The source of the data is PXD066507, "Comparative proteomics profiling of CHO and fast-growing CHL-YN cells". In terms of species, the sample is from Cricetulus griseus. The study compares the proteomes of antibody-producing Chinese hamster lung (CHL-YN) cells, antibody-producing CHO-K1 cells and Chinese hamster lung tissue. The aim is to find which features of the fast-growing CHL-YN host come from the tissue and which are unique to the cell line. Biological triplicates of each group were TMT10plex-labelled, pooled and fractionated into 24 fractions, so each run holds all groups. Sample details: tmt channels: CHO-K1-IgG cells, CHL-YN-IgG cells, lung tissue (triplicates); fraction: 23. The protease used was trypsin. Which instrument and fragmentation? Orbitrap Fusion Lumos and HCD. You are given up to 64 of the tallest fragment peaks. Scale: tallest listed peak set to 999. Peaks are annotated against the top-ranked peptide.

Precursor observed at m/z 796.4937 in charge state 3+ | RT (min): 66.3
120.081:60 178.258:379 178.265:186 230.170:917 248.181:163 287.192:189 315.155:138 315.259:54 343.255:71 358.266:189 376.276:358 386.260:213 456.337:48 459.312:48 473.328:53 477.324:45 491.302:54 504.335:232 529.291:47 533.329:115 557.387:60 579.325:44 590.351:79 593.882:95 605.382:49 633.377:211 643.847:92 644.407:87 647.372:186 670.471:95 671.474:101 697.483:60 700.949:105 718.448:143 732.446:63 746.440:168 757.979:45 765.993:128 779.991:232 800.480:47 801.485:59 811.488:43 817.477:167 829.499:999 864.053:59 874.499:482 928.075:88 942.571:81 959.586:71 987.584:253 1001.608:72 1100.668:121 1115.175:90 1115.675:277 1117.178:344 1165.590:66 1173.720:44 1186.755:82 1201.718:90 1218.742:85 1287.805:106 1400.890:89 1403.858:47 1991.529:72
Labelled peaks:
- 120.08: imm. F
- 230.17: cleaved tag
- 287.19: b1
- 358.27: a2
- 376.28: y1
- 386.26: b2
- 459.31: TK(tmt) internal
- 504.34: y3
- 533.33: b3
- 590.35: b4
- 593.88: y7++
- 633.38: y4
- 644.41: y8++
- 647.37: b5
- 700.95: y9++
- 718.45: a6
- 732.45: y5
- 746.44: b6
- 779.99: b12++
- 811.49: y6-H2O
- 817.48: b7
- 829.50: y6
- 874.50: b8
- 928.08: y15++
- 942.57: b15++
- 959.59: a9
- 987.58: b9
- 1001.61: y16++
- 1100.67: b10
- 1173.72: a11
- 1186.76: y7
- 1201.72: b11
- 1287.81: y8
- 1400.89: y9
Call: (tmt)-GVFGGVAGIITK(tmt)PVEGAK(tmt)
Estimated confidence: 0.99
Modifications: a TMT 6/10/11-plex tag on the N-terminus, a TMT 6/10/11-plex tag on K12 and a TMT 6/10/11-plex tag on K18
Chemical formula: C102[13C]12H190N23[15N]3O28
Error: +1.5 ppm
Precursor neutral mass: 2386.459 Da
Residues whose order the peaks leave open: G16-A17